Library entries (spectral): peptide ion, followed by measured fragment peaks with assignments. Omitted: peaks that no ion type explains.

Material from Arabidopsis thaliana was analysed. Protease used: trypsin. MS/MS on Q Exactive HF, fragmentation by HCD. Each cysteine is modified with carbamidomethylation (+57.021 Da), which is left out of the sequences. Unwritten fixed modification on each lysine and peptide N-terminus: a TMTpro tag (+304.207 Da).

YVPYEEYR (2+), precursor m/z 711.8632
102.055|0.09 imm E
112.087|0.11 imm R-NH3
136.076|0.29 imm Y
157.109|0.03 y1-H2O
158.092|0.23 y1-NH3
175.119|1.00 y1
305.214|0.11 tag ion
321.156|0.19 y2-NH3
338.182|0.82 y2
390.165|0.25 int(PYE)
422.154|0.07 int(YEE)
440.282|0.18 a1
450.195|0.04 y3-NH3
467.222|0.23 y3
468.277|0.60 b1
489.232|0.03 int(VPYE)
519.208|0.26 int(PYEE)
539.351|0.11 a2
567.345|0.64 b2
596.265|0.04 y4
682.270|0.08 int(PYEEY)
799.467|0.03 a4
827.463|0.07 b4
839.355|0.24 y6-NH3
856.382|0.42 y6
938.429|0.04 y7-NH3
955.448|0.16 y7
956.507|0.07 b5
1085.562|0.05 b6
How sure: firm, 99%

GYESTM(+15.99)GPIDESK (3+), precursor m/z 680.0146
102.055|0.12 imm E
136.076|0.06 imm Y
155.081|0.55 int(GP)
177.069|0.06 int(M(+15.99)G-CO)
183.149|0.82 int(PI-CO)
199.071|0.04 int(ES-H2O)
205.064|0.10 int(M(+15.99)G)
211.144|0.11 int(PI)
217.082|0.04 int(ES)
249.091|0.04 int(TM(+15.99))
268.165|0.07 int(GPI)
305.214|0.19 tag ion
326.171|0.24 int(PID)
362.235|0.20 b1
383.192|0.16 int(GPID)
451.319|0.60 y1
496.780|0.08 y6²⁺
497.306|0.13 a2
520.340|0.04 y2-H2O
525.299|0.45 b2
538.352|1.00 y2
626.346|0.09 a3
649.382|0.18 y3-H2O
654.341|0.63 b3
667.394|0.51 y3
713.381|0.07 a4
723.362|0.18 b4-H2O
741.373|0.37 b4
764.411|0.12 y4-H2O
782.420|1.00 y4
814.426|0.11 a5
824.410|0.45 b5-H2O
842.420|0.42 b5
895.506|0.14 y5
925.457|0.17 b6-CH4SO
971.445|0.06 b6-H2O
982.479|0.21 b7-CH4SO
989.455|0.24 b6
992.558|0.09 y6
1046.476|0.31 b7
1049.579|0.13 y7
How sure: firm, 99%

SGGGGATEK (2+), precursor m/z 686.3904
305.214|0.79 tag ion
364.252|0.13 a1
392.247|0.71 b1
449.268|0.25 b2
451.320|1.00 y1
478.292|0.11 a3
506.289|0.34 b3
563.310|0.24 b4
580.361|0.38 y2
620.333|0.36 b5
663.376|0.30 a6
677.385|0.22 precursor-H2O²⁺
681.410|0.48 y3
691.369|0.58 b6
752.446|0.16 y4
792.420|0.48 b7
809.473|0.19 y5
866.498|0.22 y6
903.452|0.14 b8-H2O
921.458|0.85 b8
923.523|0.25 y7
980.536|0.53 y8
How sure: firm, 99%

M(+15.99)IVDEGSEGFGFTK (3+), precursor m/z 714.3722
102.055|0.19 imm E
120.081|1.00 imm F
145.061|0.04 int(GS)
169.061|0.04 int(EG-H2O)
177.102|0.18 int(GF-CO)
187.071|0.08 int(EG)
199.071|0.09 int(SE-H2O)
205.097|0.11 int(GF)
215.103|0.03 int(VD)
217.082|0.08 int(SE)
221.128|0.03 int(FT-CO)
245.077|0.13 int(DE)
249.123|0.03 int(FT)
256.093|0.11 int(EGS-H2O)
262.118|0.05 int(GFG)
274.103|0.09 int(EGS)
302.098|0.09 int(DEG)
305.214|0.22 tag ion
306.144|0.03 int(GFT)
369.727|0.05 y4-H2O²⁺
451.319|0.76 y1
452.249|0.28 b1
501.334|0.08 b2-CH4SO
534.358|0.04 y2-H2O
537.339|0.08 a2
552.367|0.79 y2
565.333|0.36 b2
600.403|0.11 b3-CH4SO
636.407|0.04 a3
664.401|0.41 b3
681.426|0.03 y3-H2O
699.435|0.23 y3
738.446|0.07 y4-H2O
756.456|0.58 y4
779.427|0.27 b4
844.472|0.07 b5-CH4SO
901.493|0.06 b6-CH4SO
903.523|0.12 y5
908.469|0.14 b5
960.543|0.06 y6
965.490|0.11 b6
988.525|0.04 b7-CH4SO
1034.511|0.08 b7-H2O
1052.523|0.05 b7
How sure: firm, 99%